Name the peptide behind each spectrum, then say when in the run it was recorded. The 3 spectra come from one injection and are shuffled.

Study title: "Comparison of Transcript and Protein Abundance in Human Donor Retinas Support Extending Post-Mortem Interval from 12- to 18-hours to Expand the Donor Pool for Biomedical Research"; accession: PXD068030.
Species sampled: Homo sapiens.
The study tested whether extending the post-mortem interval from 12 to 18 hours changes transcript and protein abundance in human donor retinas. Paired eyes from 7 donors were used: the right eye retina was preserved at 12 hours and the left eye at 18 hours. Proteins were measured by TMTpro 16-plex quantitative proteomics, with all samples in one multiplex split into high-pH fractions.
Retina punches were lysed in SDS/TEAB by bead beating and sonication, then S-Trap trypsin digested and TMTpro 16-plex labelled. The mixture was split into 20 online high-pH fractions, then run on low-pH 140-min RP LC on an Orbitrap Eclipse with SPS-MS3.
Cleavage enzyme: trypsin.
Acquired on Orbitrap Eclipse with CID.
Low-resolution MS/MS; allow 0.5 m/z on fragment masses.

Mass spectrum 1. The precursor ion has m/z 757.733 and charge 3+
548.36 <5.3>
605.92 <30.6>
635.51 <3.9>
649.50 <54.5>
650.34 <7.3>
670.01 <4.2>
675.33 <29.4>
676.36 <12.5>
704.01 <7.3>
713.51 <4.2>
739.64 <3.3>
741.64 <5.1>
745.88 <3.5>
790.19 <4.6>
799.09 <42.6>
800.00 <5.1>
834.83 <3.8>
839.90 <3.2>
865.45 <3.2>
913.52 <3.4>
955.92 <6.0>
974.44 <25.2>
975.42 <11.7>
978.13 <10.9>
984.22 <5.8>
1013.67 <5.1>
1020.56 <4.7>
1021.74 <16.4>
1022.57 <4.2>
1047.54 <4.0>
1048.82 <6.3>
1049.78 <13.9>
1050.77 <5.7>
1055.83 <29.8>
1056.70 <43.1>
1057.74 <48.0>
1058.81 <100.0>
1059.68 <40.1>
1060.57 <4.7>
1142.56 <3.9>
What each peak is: 649.50 b9++ | 675.33 y7 | 676.36 y7 isotope | 704.01 y11++ | 739.64 y12++ | 741.64 b11++ | 799.09 b12++ | 839.90 y15++ | 865.45 b8 | 913.52 b15++ | 974.44 y10 | 975.42 y10 isotope | 978.13 b16++ | 1013.67 b17++
Assignment: [TMTpro]-GSSGGSGAK[TMTpro]PSDAASEAAR
Certainty: 99%
Alternatives: none found
RT (min): 24.7

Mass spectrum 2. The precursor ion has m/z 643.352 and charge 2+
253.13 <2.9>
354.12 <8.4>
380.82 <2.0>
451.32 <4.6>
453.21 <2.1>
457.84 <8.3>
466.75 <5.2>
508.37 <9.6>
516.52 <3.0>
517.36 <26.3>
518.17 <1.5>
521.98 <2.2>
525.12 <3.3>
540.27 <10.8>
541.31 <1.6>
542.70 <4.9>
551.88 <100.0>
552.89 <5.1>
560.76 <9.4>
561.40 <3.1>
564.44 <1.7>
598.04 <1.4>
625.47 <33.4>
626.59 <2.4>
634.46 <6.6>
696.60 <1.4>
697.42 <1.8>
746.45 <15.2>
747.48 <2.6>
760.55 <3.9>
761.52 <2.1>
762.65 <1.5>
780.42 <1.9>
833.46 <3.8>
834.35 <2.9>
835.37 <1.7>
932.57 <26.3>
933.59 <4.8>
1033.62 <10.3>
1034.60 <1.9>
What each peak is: 253.13 y2 | 354.12 y3 | 453.21 y4 | 540.27 y5 | 541.31 y5 isotope | 634.46 parent-H2O++ | 746.45 b5 | 747.48 b5 isotope | 833.46 b6 | 932.57 b7 | 933.59 b7 isotope | 1033.62 b8 | 1034.60 b8 isotope
Assignment: [TMTpro]-GIDGVSVTSF
Certainty: 99%
Alternatives: none found
RT (min): 76.4

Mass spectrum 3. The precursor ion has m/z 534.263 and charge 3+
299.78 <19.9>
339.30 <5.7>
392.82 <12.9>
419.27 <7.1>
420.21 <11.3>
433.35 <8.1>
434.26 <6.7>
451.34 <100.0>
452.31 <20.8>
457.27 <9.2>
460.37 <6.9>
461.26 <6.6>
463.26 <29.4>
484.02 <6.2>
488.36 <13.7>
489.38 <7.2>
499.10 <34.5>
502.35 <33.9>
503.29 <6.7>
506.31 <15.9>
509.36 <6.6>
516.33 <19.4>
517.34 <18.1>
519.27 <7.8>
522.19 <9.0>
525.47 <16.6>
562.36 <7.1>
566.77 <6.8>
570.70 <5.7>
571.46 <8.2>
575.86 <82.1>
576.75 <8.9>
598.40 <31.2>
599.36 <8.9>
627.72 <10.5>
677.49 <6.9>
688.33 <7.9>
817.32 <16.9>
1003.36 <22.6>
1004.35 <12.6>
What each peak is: 299.78 y2++ | 392.82 y3++ | 433.35 y1-H2O | 451.34 y1 | 452.31 y1 isotope | 457.27 y4++ | 502.35 b8++ | 522.19 y5++ | 566.77 b9-H2O++ | 575.86 b9++ | 598.40 y2 | 599.36 y2 isotope | 688.33 b6 | 817.32 b7 | 1003.36 b8 | 1004.35 b8 isotope
Assignment: NMQNAEEWFK[TMTpro]
Certainty: 99%
Alternatives: none found
RT (min): 61.0